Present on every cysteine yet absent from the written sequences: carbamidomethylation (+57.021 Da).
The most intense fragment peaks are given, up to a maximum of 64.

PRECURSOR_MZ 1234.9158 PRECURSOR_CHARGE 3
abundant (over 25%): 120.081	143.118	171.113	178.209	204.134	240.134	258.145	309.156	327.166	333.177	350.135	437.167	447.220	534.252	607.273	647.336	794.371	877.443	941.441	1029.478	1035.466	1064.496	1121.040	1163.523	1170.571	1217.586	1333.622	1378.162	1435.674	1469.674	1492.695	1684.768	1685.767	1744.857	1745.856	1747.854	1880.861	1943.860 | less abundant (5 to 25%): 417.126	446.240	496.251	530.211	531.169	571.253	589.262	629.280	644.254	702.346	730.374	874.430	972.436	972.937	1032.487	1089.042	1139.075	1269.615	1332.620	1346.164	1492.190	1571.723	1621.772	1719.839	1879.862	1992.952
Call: GLSSFDLNDGDEIVIALCVNTHDYLFM[+15.9949]ISNEGK (0.99)
PTMs: oxidation on M27 | Theoretical neutral mass: 3701.7229 Da | Intensity explained: 64% | Cleavages seen: 19 of 32 | Measured neutral mass: 3701.726 Da
Identified fragments: 120.081: imm F | 143.118: a2 | 171.113: b2 | 204.134: y2 | 240.134: b3-H2O | 258.145: b3 | 327.166: b4-H2O | 333.177: y3 | 350.135: SFD internal | 417.126: DGDE internal | 437.167: SSFD internal | 447.220: y4 | 534.252: y5 | 571.253: YLFM[+15.9949] internal | 589.262: b6-H2O | 607.273: b6 | 647.336: y6 | 702.346: b7-H2O | 730.374: y7-CH4SO | 794.371: y7 | 877.443: y8-CH4SO | 941.441: y8 | 972.436: y16++ | 972.937: y16++ M+1 | 1032.487: y18-CH4SO++ | 1064.496: y18++ | 1089.042: y19-CH4SO++ | 1121.040: y19++ | 1170.571: y20++ | 1217.586: y10 | 1332.620: y11 | 1469.674: y12 | 1492.190: y26++ | 1492.695: y26++ M+1 | 1684.768: y14 | 1685.767: y14 M+1 | 1719.839: y15-CH4SO | 1879.862: y16-CH4SO | 1880.861: y16-CH4SO M+1 | 1943.860: y16 | 1992.952: y17-CH4SO

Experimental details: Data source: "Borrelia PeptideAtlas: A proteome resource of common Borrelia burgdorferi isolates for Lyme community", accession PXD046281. Sample source (organism): Borreliella burgdorferi. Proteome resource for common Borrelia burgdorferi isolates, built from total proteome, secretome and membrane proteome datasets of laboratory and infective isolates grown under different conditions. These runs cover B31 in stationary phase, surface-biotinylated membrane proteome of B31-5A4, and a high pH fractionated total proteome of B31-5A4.